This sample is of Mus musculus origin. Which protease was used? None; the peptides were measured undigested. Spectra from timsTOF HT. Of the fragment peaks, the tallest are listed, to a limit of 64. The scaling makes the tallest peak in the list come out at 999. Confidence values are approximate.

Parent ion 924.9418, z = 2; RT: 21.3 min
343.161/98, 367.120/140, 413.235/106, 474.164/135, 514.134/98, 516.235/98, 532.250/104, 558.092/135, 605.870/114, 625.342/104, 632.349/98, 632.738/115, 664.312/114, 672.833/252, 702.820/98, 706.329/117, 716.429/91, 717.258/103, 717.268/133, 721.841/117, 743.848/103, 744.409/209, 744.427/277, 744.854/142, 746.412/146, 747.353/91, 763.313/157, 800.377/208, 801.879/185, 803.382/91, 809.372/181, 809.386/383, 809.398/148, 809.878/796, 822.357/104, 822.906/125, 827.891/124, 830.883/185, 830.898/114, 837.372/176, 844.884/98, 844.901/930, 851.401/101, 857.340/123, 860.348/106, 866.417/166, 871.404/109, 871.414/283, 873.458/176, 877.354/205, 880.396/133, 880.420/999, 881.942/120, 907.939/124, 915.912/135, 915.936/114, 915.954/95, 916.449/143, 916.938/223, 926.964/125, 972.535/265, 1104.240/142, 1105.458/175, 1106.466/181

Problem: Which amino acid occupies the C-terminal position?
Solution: A (alanine).

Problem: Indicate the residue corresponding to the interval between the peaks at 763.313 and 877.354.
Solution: The step is 114.041; asparagine (N) has residue mass 114.043 and matches it.

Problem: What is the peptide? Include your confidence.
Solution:
1. FHKAFLEVNEEGSEAAA (prob. 99%)

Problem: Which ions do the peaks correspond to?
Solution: y8 763.31, y9 877.35, y11 1105.46, y16^2+ 851.40, b3 413.24, b6 744.43, b7 873.46, b8 972.54, b11^2+ 672.83, b13^2+ 744.85, b14^2+ 809.39, b15^2+ 844.90, b16^2+ 880.42, y4-H2O 343.16, b11-NH3^2+ 664.31, b14-H2O^2+ 800.38, b16-H2O^2+ 871.41, a6 716.43, prec-H2O^2+ 915.94, y11 isotope 1106.47

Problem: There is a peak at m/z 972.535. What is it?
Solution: The ion observed at m/z 972.535 is b8. It represents the first 8 residues (FHKAFLEV), charge 1+.

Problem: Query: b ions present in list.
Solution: b3, b6, b7, b8, b11, b13, b14, b15 and b16.